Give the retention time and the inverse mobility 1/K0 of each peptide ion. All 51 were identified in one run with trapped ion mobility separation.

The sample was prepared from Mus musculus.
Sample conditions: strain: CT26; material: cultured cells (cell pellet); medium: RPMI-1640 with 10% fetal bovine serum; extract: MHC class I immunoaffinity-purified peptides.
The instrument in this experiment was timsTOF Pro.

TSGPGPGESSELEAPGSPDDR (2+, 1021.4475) RT 15.2 min; 1/K0 = 1.186
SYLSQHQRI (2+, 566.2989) RT 10.9 min; 1/K0 = 0.951
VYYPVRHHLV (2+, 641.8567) RT 12.2 min; 1/K0 = 1.000
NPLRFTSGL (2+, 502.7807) RT 19.7 min; 1/K0 = 0.853
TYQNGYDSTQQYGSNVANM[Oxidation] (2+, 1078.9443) RT 16.1 min; 1/K0 = 1.201
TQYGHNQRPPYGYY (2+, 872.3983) RT 13.1 min; 1/K0 = 1.128
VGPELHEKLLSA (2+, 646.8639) RT 16.8 min; 1/K0 = 0.988
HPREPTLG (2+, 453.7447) RT 3.8 min; 1/K0 = 0.810
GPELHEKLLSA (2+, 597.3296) RT 16.8 min; 1/K0 = 0.963
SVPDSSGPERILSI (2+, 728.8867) RT 22.5 min; 1/K0 = 1.017
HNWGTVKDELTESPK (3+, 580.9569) RT 14.0 min; 1/K0 = 0.917
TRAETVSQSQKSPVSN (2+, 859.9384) RT 9.4 min; 1/K0 = 1.112
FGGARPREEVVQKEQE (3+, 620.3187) RT 13.1 min; 1/K0 = 0.863
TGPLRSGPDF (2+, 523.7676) RT 15.6 min; 1/K0 = 0.849
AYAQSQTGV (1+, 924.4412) RT 11.5 min; 1/K0 = 0.923
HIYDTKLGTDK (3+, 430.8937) RT 10.7 min; 1/K0 = 0.775
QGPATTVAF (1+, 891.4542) RT 19.7 min; 1/K0 = 1.145
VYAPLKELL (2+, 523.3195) RT 24.3 min; 1/K0 = 0.906
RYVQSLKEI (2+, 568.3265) RT 12.9 min; 1/K0 = 0.922
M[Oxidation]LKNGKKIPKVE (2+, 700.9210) RT 3.5 min; 1/K0 = 1.013
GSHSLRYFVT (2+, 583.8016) RT 14.4 min; 1/K0 = 0.919
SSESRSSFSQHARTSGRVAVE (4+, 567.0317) RT 9.6 min; 1/K0 = 0.868
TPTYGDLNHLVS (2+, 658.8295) RT 20.0 min; 1/K0 = 0.968
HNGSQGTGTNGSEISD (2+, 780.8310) RT 8.8 min; 1/K0 = 1.017
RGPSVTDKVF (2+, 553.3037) RT 13.7 min; 1/K0 = 0.886
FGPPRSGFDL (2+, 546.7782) RT 20.9 min; 1/K0 = 0.871
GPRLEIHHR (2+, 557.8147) RT 11.0 min; 1/K0 = 0.917
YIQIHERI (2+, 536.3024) RT 14.9 min; 1/K0 = 0.908
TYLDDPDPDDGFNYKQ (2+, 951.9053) RT 20.1 min; 1/K0 = 1.138
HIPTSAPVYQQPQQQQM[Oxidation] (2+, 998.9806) RT 14.7 min; 1/K0 = 1.170
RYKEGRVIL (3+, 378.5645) RT 10.1 min; 1/K0 = 0.744
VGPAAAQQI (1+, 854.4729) RT 15.1 min; 1/K0 = 1.080
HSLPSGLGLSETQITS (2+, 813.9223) RT 20.7 min; 1/K0 = 1.098
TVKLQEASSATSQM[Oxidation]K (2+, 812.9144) RT 10.0 min; 1/K0 = 1.112
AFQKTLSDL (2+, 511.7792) RT 17.4 min; 1/K0 = 0.874
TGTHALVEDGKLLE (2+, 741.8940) RT 16.9 min; 1/K0 = 1.054
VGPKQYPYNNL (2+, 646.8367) RT 15.6 min; 1/K0 = 0.959
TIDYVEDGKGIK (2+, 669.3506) RT 13.4 min; 1/K0 = 1.016
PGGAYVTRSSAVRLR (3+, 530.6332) RT 12.1 min; 1/K0 = 0.883
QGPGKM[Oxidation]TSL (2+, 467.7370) RT 4.3 min; 1/K0 = 0.814
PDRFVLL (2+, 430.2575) RT 23.3 min; 1/K0 = 0.814
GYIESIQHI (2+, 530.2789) RT 19.4 min; 1/K0 = 0.869
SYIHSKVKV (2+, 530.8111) RT 8.9 min; 1/K0 = 0.906
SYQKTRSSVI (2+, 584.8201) RT 8.8 min; 1/K0 = 0.945
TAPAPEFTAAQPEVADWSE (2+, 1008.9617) RT 25.4 min; 1/K0 = 1.197
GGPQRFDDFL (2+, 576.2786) RT 21.8 min; 1/K0 = 0.882
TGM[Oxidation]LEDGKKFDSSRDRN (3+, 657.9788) RT 3.7 min; 1/K0 = 0.911
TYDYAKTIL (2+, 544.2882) RT 19.8 min; 1/K0 = 0.894
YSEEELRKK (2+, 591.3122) RT 9.6 min; 1/K0 = 0.940
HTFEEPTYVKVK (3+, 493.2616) RT 12.9 min; 1/K0 = 0.834
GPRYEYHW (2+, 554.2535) RT 14.1 min; 1/K0 = 0.894